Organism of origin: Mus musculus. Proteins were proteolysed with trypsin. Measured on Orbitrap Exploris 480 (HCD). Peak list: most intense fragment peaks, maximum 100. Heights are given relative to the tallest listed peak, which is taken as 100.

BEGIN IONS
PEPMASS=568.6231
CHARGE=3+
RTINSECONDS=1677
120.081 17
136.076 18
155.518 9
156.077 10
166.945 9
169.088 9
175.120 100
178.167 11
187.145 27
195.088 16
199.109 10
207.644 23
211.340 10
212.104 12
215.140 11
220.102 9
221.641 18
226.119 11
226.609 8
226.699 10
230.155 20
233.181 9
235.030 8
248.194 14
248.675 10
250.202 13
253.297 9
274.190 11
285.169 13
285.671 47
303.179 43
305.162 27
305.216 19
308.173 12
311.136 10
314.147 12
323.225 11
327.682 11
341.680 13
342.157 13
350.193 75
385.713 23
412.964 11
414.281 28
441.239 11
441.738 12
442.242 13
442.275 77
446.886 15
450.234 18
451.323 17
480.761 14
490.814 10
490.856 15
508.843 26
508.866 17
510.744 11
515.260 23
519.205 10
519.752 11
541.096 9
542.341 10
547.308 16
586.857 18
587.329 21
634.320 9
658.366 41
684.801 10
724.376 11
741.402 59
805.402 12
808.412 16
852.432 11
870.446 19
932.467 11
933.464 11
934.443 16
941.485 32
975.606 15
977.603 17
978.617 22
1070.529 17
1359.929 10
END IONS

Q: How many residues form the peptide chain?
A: 12 amino acid residues.

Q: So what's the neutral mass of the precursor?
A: The expression (m/z − 1.00728) × 3 evaluates to 1702.847 Da.

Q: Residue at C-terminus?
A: R, arginine.

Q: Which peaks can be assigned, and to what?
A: 175.12 (y1) | 274.19 (y2) | 587.33 (y5) | 658.37 (y6) | 805.40 (y7) | 934.44 (y8) | 442.28 (b1) | 221.64 (b1++) | 285.67 (b2++) | 350.19 (b3++) | 385.71 (b4++) | 450.23 (b5++) | 442.24 (y4-NH3) | 741.40 (y7-CH4SO) | 870.45 (y8-CH4SO) | 941.49 (y9-CH4SO) | 1070.53 (y10-CH4SO) | 341.68 (b3-NH3++) | 414.28 (a1) | 542.34 (a2) | 852.43 (precursor++) | 314.15 (internal-AQN) | 305.22 (tag ion)

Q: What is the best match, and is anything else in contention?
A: (tmtpro)-HQEAEM(ox)AQNAVR
How sure: 99%

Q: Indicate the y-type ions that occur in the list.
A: y1, y2, y5, y6, y7 and y8.